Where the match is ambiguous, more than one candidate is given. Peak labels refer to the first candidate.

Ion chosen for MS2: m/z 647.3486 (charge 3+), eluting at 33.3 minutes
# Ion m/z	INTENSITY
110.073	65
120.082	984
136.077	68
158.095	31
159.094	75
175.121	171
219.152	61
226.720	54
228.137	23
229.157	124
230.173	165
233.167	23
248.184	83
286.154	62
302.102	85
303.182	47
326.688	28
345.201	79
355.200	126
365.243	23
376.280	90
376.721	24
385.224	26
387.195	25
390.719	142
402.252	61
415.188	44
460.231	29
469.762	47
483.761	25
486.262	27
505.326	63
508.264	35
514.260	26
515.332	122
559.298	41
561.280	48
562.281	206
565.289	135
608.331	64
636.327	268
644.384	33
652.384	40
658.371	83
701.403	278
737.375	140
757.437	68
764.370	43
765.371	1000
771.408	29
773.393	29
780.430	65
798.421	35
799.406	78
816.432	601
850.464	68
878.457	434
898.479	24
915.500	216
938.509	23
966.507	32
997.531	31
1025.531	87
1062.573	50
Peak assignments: F immonium (120.082), Y immonium (136.077), y1-NH3 (158.095), y1 (175.121), int(VQ) (228.137), whole tag (230.173), y2-NH3 (286.154), int(N(+0.98)GE) (302.102), y2 (303.182), b1 (345.201), y3-NH3 (385.224), y3 (402.252), int(N(+0.98)GEI) (415.188), b2 (508.264), y4 (515.332), b3 (565.289), a4 (608.331), b4 (636.327), y5 (644.384), y6 (701.403), a5 (737.375), b5 (765.371), y14++ (798.421), y7-NH3 (799.406), y7 (816.432), a6 (850.464), b6 (878.457), y8-NH3 (898.479), y8 (915.500), a7 (997.531), b7 (1025.531), y9 (1062.573)
Best candidate: (+229.16)-DYGAELFVN(+0.98)GEIVQR
Probability correct: 0.99
Modifications: a TMT 6/10/11-plex tag on the N-terminus and deamidation on N9 | Elemental formula: C84[13C]4H135N20[15N]O28 | Monoisotopic mass: 1938.9890 Da | Precursor error: +18.0 ppm | Explained intensity: 75% | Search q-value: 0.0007 | Measured neutral mass: 1939.024 Da

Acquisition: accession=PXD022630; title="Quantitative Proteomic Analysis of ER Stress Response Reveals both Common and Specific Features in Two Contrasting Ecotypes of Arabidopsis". In terms of species, the sample is from Arabidopsis thaliana. Conditions of this sample: material: whole seedlings. Digestion enzyme: trypsin. Which instrument and fragmentation? Q Exactive and HCD.